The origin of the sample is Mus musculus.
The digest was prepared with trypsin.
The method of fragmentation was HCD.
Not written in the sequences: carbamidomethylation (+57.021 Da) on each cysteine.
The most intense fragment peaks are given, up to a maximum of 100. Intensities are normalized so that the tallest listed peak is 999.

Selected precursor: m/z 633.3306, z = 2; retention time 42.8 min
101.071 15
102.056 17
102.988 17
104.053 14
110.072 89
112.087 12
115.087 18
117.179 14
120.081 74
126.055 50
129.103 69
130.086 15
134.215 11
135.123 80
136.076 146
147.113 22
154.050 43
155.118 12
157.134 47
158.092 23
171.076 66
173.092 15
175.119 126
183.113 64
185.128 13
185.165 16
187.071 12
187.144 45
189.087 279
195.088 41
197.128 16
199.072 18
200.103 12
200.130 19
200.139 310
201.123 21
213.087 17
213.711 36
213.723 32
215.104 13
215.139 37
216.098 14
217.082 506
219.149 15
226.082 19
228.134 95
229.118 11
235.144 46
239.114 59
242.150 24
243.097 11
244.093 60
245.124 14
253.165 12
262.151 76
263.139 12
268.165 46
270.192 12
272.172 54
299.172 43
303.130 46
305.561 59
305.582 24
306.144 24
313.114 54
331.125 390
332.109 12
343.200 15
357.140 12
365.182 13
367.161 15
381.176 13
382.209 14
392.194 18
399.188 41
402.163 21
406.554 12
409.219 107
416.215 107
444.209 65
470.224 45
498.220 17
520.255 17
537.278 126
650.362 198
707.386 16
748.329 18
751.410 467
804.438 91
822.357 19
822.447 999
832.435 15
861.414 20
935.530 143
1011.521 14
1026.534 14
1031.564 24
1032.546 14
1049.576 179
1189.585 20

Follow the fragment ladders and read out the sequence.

The 2+ precursor ion, m/z 633.3306, has neutral mass 1264.647 Da.

From the C-terminus, the y series, with water plus one proton (19.018) as its origin:
y1 175.119: +156.101 = R
y2 262.151: +87.032 = S
y3 409.219: +147.068 = F
y4 537.278: +128.059 = Q
y5 650.362: +113.084 = L/I
y6 751.410: +101.048 = T
y7 822.447: +71.037 = A
y8 935.530: +113.083 = L/I
y9 1049.576: +114.046 = N
Step from the last y ion to MH+: 216.08 = tentatively D + T, or E + S, order unknown

b series, N-terminal residue first, counted from a proton (1.007):
b2 217.082: +216.075 = tentatively D + T, or E + S, order unknown
b3 331.125: +114.043 = N
b4 444.209: +113.084 = L/I

Putting the steps together: {216.075}NLATLQFSR. This is not a full sequence. Leu and Ile weigh the same, so both are written L.

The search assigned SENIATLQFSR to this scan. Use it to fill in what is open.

216.075: SE, 216.075 by calculation
The peptide's calculated mass is 1264.641 Da.

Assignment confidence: 0.99
Interpreted peaks: {"175.119": "y1", "262.151": "y2", "409.219": "y3", "537.278": "y4", "650.362": "y5", "751.410": "y6", "822.447": "y7", "935.530": "y8", "1049.576": "y9", "217.082": "b2", "331.125": "b3", "444.209": "b4", "158.092": "y1-NH3", "245.124": "y2-NH3", "392.194": "y3-NH3", "520.255": "y4-NH3", "804.438": "y7-H2O", "1031.564": "y9-H2O", "1032.546": "y9-NH3", "199.072": "b2-H2O", "313.114": "b3-H2O", "498.220": "b5-NH3", "189.087": "a2", "303.130": "a3", "416.215": "a4", "157.134": "int IA-CO", "173.092": "int AT", "185.128": "int IA", "187.144": "int TL-CO", "197.128": "int TL-H2O", "200.139": "int NI-CO", "215.139": "int TL", "216.098": "int EN-CO", "226.082": "int EN-H2O", "228.134": "int NI", "242.150": "int LQ", "244.093": "int EN", "299.172": "int NIA", "343.200": "int TLQ", "101.071": "imm Q", "102.056": "imm E", "112.087": "imm R-NH3", "120.081": "imm F"}